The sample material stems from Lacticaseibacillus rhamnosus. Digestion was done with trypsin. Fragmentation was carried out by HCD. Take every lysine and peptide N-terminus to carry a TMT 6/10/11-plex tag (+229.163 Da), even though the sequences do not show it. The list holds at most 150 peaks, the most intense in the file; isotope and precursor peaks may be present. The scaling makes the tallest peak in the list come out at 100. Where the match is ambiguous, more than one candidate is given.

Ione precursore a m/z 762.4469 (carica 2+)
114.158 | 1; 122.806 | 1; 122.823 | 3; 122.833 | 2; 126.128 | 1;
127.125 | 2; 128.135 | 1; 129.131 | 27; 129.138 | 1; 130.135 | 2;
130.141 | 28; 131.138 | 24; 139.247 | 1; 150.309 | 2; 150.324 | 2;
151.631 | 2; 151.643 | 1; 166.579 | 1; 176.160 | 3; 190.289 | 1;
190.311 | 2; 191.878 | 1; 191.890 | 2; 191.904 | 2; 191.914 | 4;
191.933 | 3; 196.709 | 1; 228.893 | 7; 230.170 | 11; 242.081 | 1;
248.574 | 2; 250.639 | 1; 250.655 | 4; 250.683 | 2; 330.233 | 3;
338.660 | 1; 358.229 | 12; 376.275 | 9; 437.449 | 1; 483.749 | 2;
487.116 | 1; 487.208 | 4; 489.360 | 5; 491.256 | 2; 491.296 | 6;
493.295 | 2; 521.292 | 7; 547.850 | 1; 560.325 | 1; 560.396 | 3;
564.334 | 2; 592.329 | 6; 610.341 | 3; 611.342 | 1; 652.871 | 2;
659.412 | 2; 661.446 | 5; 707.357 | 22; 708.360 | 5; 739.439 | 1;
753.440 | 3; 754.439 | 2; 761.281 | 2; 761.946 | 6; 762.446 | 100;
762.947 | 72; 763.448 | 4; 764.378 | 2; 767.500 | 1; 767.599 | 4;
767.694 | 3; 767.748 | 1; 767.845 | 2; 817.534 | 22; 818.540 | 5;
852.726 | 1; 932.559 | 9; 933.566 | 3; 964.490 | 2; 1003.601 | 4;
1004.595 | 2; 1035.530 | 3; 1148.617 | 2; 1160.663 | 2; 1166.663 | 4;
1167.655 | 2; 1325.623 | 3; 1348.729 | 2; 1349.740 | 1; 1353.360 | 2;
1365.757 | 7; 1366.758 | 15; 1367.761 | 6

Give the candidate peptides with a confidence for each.
QYAN(+0.98)GVTAIK (99%)

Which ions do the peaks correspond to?
126.128 [reporter ion], 127.125 [reporter ion], 128.135 [reporter ion], 129.131 [reporter ion], 129.138 [reporter ion], 130.135 [reporter ion], 130.141 [reporter ion], 131.138 [reporter ion], 230.170 [intact tag], 330.233 [a1], 358.229 [b1], 376.275 [y1], 489.360 [y2], 493.295 [a2], 521.292 [b2], 560.396 [y3], 564.334 [a3], 592.329 [b3], 661.446 [y4], 707.357 [b4], 708.360 [b4+i], 753.440 [parent-18^2], 762.446 [parent^2], 762.947 [parent^2+i], 763.448 [parent^2+2i], 764.378 [b5], 817.534 [y6], 818.540 [y6+i], 932.559 [y7], 933.566 [y7+i], 964.490 [b7], 1003.601 [y8], 1035.530 [b8], 1148.617 [b9], 1166.663 [y9]